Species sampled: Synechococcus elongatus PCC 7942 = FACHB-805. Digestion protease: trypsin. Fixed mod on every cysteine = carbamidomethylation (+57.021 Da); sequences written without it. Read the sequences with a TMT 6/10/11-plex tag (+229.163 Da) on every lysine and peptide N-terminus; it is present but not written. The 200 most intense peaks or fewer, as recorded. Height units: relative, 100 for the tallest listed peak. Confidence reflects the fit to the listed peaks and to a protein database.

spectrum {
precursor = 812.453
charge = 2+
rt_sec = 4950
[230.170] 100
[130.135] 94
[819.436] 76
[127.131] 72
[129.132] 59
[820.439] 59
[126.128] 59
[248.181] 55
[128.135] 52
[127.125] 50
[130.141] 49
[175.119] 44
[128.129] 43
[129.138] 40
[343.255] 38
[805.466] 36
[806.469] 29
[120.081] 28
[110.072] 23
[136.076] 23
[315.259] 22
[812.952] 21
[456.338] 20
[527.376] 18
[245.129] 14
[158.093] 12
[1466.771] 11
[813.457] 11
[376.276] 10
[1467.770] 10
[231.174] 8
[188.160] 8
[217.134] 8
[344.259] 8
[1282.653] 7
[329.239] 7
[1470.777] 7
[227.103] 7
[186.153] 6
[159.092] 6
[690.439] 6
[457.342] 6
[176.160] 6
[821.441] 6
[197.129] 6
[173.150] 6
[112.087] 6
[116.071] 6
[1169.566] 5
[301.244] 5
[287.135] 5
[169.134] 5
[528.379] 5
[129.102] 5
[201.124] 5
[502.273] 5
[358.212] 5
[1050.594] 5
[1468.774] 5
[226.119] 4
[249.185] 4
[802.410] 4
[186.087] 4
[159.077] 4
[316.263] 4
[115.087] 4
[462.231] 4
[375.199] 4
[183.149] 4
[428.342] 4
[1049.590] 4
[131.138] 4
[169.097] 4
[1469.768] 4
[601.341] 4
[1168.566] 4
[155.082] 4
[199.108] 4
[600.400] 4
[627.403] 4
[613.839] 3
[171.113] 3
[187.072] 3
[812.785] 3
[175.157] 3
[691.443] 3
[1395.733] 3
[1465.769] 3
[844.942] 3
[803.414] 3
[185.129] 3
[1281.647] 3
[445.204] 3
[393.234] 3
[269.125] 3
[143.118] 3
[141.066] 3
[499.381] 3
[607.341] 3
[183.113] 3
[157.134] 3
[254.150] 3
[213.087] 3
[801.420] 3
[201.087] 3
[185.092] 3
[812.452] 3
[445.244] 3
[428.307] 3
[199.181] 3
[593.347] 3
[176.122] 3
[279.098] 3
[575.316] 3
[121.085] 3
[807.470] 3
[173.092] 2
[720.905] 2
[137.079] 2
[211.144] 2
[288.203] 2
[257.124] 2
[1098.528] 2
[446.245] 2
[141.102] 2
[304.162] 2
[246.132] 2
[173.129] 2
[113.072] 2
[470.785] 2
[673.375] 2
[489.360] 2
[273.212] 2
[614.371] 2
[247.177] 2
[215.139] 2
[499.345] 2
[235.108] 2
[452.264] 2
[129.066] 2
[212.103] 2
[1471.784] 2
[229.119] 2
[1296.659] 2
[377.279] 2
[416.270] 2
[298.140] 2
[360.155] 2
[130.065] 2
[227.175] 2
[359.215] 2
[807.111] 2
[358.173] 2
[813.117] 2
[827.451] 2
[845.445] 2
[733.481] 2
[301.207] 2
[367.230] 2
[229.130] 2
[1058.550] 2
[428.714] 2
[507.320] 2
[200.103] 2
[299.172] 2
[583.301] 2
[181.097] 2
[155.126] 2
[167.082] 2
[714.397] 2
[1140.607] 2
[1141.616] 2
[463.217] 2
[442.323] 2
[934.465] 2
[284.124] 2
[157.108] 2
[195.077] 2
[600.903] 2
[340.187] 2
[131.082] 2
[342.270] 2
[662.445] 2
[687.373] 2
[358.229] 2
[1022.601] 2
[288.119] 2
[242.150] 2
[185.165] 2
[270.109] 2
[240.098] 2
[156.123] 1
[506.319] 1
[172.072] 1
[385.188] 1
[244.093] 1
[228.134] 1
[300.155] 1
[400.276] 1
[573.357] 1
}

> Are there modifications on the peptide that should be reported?
No, nothing to report.

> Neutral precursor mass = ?
Taking the proton mass 1.00728 off the m/z and then multiplying by 2 gives 1622.891 Da.

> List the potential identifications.
LLAYDPFISAER (0.99)

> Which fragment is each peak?
175.119	y1
304.162	y2
375.199	y3
462.231	y4
575.316	y5
819.436	y7
934.465	y8
1168.566	y10
1281.647	y11
343.255	b1
456.338	b2
527.376	b3
690.439	b4
805.466	b5
1049.590	b7
157.108	y1-H2O
158.093	y1-NH3
287.135	y2-NH3
358.173	y3-NH3
445.204	y4-NH3
801.420	y7-H2O
802.410	y7-NH3
315.259	a1
428.342	a2
499.381	a3
662.445	a4
812.452	parent++
131.082	int(SA-CO)
141.066	int(SA-H2O)
157.134	int(LA-CO)
159.077	int(SA)
173.092	int(AE-CO)
173.129	int(IS-CO)
183.113	int(IS-H2O)
185.092	int(DP-CO)
185.129	int(LA)
201.087	int(AE)
201.124	int(IS)
213.087	int(DP)
217.134	int(PF-CO)
235.108	int(AY)
245.129	int(PF)
270.109	int(SAE-H2O)
279.098	int(YD)
288.119	int(SAE)
358.212	int(PFI)
360.155	int(DPF)
445.244	int(PFIS)
463.217	int(LAYD)
112.087	imm(R-NH3)
120.081	imm(F)
136.076	imm(Y)
230.170	cleaved tag
126.128	tag reporter
127.125	tag reporter
127.131	tag reporter
128.129	tag reporter
128.135	tag reporter
129.132	tag reporter
129.138	tag reporter
130.135	tag reporter
130.141	tag reporter
131.138	tag reporter
121.085	imm(F) isotope
137.079	imm(Y) isotope
176.122	y1 isotope
231.174	cleaved tag isotope
246.132	int(PF) isotope
316.263	a1 isotope
344.259	b1 isotope
359.215	int(PFI) isotope
457.342	b2 isotope
528.379	b3 isotope
691.443	b4 isotope
803.414	y7-NH3 isotope
806.469	b5 isotope
807.470	b5 2nd isotope
820.439	y7 isotope
821.441	y7 2nd isotope
1050.594	b7 isotope

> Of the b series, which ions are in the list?
b1, b2, b3, b4, b5 and b7.